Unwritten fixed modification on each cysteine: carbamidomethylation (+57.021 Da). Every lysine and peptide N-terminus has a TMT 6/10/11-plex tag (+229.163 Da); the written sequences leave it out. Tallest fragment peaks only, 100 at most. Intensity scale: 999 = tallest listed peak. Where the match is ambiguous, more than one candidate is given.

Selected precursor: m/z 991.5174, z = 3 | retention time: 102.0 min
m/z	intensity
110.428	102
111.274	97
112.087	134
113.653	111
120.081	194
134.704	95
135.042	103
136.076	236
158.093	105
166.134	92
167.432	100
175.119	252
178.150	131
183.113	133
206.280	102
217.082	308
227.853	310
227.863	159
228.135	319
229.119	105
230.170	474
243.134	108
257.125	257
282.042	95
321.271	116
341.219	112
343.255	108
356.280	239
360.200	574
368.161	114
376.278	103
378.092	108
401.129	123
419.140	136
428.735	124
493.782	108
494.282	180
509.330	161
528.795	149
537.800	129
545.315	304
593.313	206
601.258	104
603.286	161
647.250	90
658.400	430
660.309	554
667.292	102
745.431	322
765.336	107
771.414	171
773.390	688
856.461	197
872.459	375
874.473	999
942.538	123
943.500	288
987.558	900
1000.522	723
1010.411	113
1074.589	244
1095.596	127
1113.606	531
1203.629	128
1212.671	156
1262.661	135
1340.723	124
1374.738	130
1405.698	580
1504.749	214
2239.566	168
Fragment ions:
  175.119 y1
  360.200 y3
  603.286 y6
  660.309 y7
  773.390 y8
  872.459 y9
  943.500 y10
  1000.522 y11
  1113.606 y12
  1212.671 y13
  1340.723 y14
  545.315 b3
  658.400 b4
  745.431 b5
  874.473 b6
  987.558 b7
  1074.589 b8
  1203.629 b9
  1405.698 b11
  1504.749 b12
  158.093 y1-NH3
  1095.596 y12-H2O
  856.461 b6-H2O
  217.082 int(SE)
  228.135 int(VQ)
  229.119 int(VE)
  243.134 int(EL)
  257.125 int(QQ)
  341.219 int(QVL)
  419.140 int(SESD)
  112.087 imm(R-NH3)
  230.170 cleaved tag
Match: SVELSEISESDVQQVLGAVLGAGDANR
Posterior probability: 99%
Formula: C122[13C]4H211N34[15N]O47; Calculated mass: 2971.5301 Da; Precursor error: +0.1 ppm; Intensity explained: 67%; Bond coverage: 20 of 26; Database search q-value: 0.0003; Protein: Transcription initiation factor TFIID subunit 5 (Taf5, P49846); Location: 50-76; Species: Drosophila melanogaster; Precursor neutral mass: 2971.530 Da; Order not shown by the fragments: S1-E3, S10-D11, A22-D24, A25-N26

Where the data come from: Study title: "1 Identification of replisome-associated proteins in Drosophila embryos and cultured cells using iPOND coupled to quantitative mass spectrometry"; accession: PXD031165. Species: Drosophila melanogaster. Protease: trypsin. MS/MS fragmentation: HCD.